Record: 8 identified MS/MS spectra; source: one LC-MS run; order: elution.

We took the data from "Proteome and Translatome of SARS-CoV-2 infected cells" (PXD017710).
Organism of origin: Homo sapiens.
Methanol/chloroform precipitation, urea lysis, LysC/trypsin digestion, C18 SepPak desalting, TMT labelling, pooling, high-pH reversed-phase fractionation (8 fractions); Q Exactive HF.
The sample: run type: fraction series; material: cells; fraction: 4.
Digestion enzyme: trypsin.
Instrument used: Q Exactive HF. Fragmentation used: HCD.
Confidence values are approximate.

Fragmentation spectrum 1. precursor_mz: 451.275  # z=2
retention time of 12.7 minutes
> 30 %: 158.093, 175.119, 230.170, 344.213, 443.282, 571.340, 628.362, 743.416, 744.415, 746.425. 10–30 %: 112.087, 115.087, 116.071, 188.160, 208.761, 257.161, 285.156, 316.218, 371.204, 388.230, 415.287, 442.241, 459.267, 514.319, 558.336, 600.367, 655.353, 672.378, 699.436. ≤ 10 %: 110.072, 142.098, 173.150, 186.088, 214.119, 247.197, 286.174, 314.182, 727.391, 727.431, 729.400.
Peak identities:
| m/z | ion |
|---|---|
| 175.12 | y1 +R |
| 388.23 | y4 +GGV |
| 459.27 | y5 +A |
| 558.34 | y6 +V |
| 344.21 | b1 +[TMT6plex]-N |
| 443.28 | b2 +V |
| 514.32 | b3 +A |
| 571.34 | b4 +G |
| 628.36 | b5 +G |
| 727.43 | b6 +V |
| 158.09 | y1-NH3 |
| 257.16 | y2-NH3 |
| 314.18 | y3-NH3 |
| 371.20 | y4-NH3 |
| 442.24 | y5-NH3 |
| 316.22 | a1 |
| 415.29 | a2 |
| 600.37 | a5 |
| 699.44 | a6 |
| 186.09 | internal AGG |
| 214.12 | internal GGV |
| 285.16 | internal VAGG |
| 112.09 | imm(R-NH3) |
| 230.17 | whole tag |
Suggested sequence: [TMT6plex]-NVAGGVR
Estimated confidence: 99%
Elemental formula: C35[13C]4H69N12[15N]O11 | Organism: Homo sapiens

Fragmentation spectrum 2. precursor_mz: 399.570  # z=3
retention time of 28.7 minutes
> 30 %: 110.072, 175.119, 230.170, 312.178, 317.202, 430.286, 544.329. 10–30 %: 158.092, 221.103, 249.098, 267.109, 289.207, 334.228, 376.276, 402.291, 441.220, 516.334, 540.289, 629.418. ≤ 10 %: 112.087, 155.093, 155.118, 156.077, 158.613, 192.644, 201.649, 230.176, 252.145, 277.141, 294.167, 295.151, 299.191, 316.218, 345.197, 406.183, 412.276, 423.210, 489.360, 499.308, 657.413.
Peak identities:
| m/z | ion |
|---|---|
| 175.12 | y1 +R |
| 312.18 | y2 +H |
| 441.22 | y3 +E |
| 540.29 | y4 +V |
| 317.20 | b1 +[TMT6plex]-S |
| 430.29 | b2 +I |
| 544.33 | b3 +N |
| 657.41 | b4 +I |
| 158.09 | y1-NH3 |
| 294.17 | y2-H2O |
| 295.15 | y2-NH3 |
| 423.21 | y3-H2O |
| 412.28 | b2-H2O |
| 289.21 | a1 |
| 402.29 | a2 |
| 516.33 | a3 |
| 629.42 | a4 |
| 249.10 | internal EH-H2O |
| 267.11 | internal EH |
| 110.07 | imm(H) |
| 112.09 | imm(R-NH3) |
| 230.17 | whole tag |
Suggested sequence: [TMT6plex]-SINIVEHR
Estimated confidence: 99%
Elemental formula: C49[13C]4H90N15[15N]O15 | Organism: Homo sapiens

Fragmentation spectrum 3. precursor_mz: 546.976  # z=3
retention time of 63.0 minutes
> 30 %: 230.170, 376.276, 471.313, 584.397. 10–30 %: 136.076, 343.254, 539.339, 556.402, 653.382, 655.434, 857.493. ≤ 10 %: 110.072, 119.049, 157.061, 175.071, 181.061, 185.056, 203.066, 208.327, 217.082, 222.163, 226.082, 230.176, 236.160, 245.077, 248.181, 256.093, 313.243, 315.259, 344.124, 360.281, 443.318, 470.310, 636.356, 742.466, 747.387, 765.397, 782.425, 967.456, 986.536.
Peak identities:
| m/z | ion |
|---|---|
| 376.28 | y1 +K[TMT6plex] |
| 539.34 | y2 +Y |
| 653.38 | y3 +N |
| 782.43 | y4 +E |
| 343.25 | b1 +[TMT6plex]-L |
| 471.31 | b2 +Q |
| 584.40 | b3 +I |
| 655.43 | b4 +A |
| 742.47 | b5 +S |
| 857.49 | b6 +D |
| 986.54 | b7 +E |
| 636.36 | y3-NH3 |
| 765.40 | y4-NH3 |
| 967.46 | y6-NH3 |
| 315.26 | a1 |
| 443.32 | a2 |
| 556.40 | a3 |
| 175.07 | internal SD-CO |
| 185.06 | internal SD-H2O |
| 203.07 | internal SD |
| 217.08 | internal DE-CO |
| 245.08 | internal DE |
| 136.08 | imm(Y) |
| 230.17 | whole tag |
Suggested sequence: [TMT6plex]-LQIASDENYK[TMT6plex]
Estimated confidence: 99%
Elemental formula: C67[13C]8H121N15[15N]2O23 | Organism: Homo sapiens

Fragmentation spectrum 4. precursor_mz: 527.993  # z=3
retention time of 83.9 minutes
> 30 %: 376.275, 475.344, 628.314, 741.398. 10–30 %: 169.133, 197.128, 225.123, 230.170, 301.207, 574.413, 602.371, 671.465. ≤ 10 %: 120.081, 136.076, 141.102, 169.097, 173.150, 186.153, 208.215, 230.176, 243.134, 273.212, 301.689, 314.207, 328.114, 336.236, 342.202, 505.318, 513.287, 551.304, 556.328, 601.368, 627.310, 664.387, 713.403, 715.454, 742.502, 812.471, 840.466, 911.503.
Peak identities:
| m/z | ion |
|---|---|
| 376.28 | y1 +K[TMT6plex] |
| 475.34 | y2 +V |
| 574.41 | y3 +V |
| 671.47 | y4 +P |
| 336.24 | y4(2+) |
| 742.50 | y5 +A |
| 301.21 | b1 +[TMT6plex]-A |
| 513.29 | b3 +PD |
| 628.31 | b4 +D |
| 741.40 | b5 +L |
| 840.47 | b6 +V |
| 911.50 | b7 +A |
| 273.21 | a1 |
| 713.40 | a5 |
| 812.47 | a6 |
| 141.10 | internal AP-CO |
| 169.10 | internal AP |
| 169.13 | internal PV-CO |
| 197.13 | internal PV |
| 328.11 | internal PDD |
| 230.17 | whole tag |
Suggested sequence: [TMT6plex]-APDDLVAPVVK[TMT6plex]
Estimated confidence: 99%
Elemental formula: C67[13C]8H126N14[15N]2O20 | Organism: Homo sapiens

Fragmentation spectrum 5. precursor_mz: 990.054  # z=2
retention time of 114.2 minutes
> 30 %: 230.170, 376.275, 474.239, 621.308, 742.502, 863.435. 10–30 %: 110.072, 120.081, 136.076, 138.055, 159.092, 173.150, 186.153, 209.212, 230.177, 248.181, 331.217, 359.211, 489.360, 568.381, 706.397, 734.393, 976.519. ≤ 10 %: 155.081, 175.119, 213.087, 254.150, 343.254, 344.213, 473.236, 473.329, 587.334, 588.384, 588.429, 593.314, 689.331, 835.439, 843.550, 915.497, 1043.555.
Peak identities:
| m/z | ion |
|---|---|
| 376.28 | y1 +K[TMT6plex] |
| 489.36 | y2 +I |
| 588.43 | y3 +V |
| 742.50 | y5 +PG |
| 843.55 | y6 +T |
| 359.21 | b1 +[TMT6plex]-E |
| 474.24 | b2 +D |
| 621.31 | b3 +F |
| 734.39 | b4 +I |
| 863.44 | b5 +E |
| 976.52 | b6 +L |
| 331.22 | a1 |
| 593.31 | a3 |
| 706.40 | a4 |
| 835.44 | a5 |
| 155.08 | internal PG |
| 254.15 | internal PGV |
| 120.08 | imm(F) |
| 230.17 | whole tag |
Suggested sequence: [TMT6plex]-EDFIELC[Carbamidomethyl]TPGVIK[TMT6plex]
Estimated confidence: 99%
Elemental formula: C84[13C]8H149N17[15N]2O26S | Organism: Homo sapiens

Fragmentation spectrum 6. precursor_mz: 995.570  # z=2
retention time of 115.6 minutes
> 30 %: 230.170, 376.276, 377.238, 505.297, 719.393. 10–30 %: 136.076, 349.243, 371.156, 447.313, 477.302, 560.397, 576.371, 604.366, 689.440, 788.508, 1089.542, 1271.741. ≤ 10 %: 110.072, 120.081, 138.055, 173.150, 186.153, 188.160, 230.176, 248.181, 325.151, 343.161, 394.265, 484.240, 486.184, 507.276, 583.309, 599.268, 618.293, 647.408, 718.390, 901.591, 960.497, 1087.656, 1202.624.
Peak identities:
| m/z | ion |
|---|---|
| 376.28 | y1 +K[TMT6plex] |
| 447.31 | y2 +A |
| 560.40 | y3 +L |
| 689.44 | y4 +E |
| 788.51 | y5 +V |
| 901.59 | y6 +I |
| 1087.66 | y8 +GE |
| 1271.74 | y10 +PS |
| 377.24 | b1 +[TMT6plex]-F |
| 505.30 | b2 +Q |
| 604.37 | b3 +V |
| 719.39 | b4 +D |
| 960.50 | b7 +PSG |
| 1089.54 | b8 +E |
| 1202.62 | b9 +I |
| 349.24 | a1 |
| 477.30 | a2 |
| 576.37 | a3 |
| 343.16 | internal QVD |
| 371.16 | internal PSGE |
| 484.24 | internal PSGEI |
| 583.31 | internal PSGEIV |
| 120.08 | imm(F) |
| 230.17 | whole tag |
Suggested sequence: [TMT6plex]-FQVDPSGEIVELAK[TMT6plex]
Estimated confidence: 99%
Elemental formula: C85[13C]8H150N18[15N]2O27 | Organism: Homo sapiens

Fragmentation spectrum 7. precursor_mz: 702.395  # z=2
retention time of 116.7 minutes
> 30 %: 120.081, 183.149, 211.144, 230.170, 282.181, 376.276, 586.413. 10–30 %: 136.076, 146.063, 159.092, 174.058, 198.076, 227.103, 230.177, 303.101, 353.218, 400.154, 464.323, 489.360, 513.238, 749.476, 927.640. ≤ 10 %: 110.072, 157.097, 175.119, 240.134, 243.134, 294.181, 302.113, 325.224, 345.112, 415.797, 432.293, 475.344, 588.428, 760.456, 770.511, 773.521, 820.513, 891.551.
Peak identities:
| m/z | ion |
|---|---|
| 376.28 | y1 +K[TMT6plex] |
| 489.36 | y2 +L |
| 586.41 | y3 +P |
| 749.48 | y4 +Y |
| 820.51 | y5 +A |
| 891.55 | y6 +A |
| 174.06 | b1 +[Acetyl]-M |
| 303.10 | b2 +E |
| 400.15 | b3 +P |
| 513.24 | b4 +L |
| 146.06 | a1 |
| 183.15 | internal PL-CO |
| 211.14 | internal PL |
| 227.10 | internal EP |
| 282.18 | internal PLA |
| 353.22 | internal PLAA |
| 136.08 | imm(Y) |
| 230.17 | whole tag |
Suggested sequence: [Acetyl]-MEPLAAYPLK[TMT6plex]
Estimated confidence: 99%
Elemental formula: C63[13C]4H107N12[15N]O17S | Organism: Homo sapiens

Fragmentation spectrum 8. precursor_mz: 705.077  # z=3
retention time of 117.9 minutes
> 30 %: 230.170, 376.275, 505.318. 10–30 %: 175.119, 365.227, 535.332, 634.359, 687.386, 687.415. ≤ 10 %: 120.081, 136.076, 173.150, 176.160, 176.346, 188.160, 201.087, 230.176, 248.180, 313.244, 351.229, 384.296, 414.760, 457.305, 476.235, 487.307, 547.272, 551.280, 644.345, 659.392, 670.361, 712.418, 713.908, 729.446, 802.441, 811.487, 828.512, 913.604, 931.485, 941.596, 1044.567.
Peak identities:
| m/z | ion |
|---|---|
| 175.12 | y1 +R |
| 687.42 | y6 |
| 802.44 | y7 +D |
| 931.49 | y8 +E |
| 1044.57 | y9 +L |
| 729.45 | b4 |
| 365.23 | b4(2+) |
| 828.51 | b5 +V |
| 414.76 | b5(2+) |
| 941.60 | b6 +I |
| 535.33 | b7(2+) +Q |
| 713.91 | b10(2+) +LED |
| 634.36 | y11-H2O(2+) |
| 712.42 | b4-NH3 |
| 811.49 | b5-NH3 |
| 913.60 | a6 |
| 230.17 | whole tag |
Suggested sequence: [TMT6plex]-LRTEVIQLEDTLAQVR
Estimated confidence: 99%
Elemental formula: C89[13C]4H162N25[15N]O29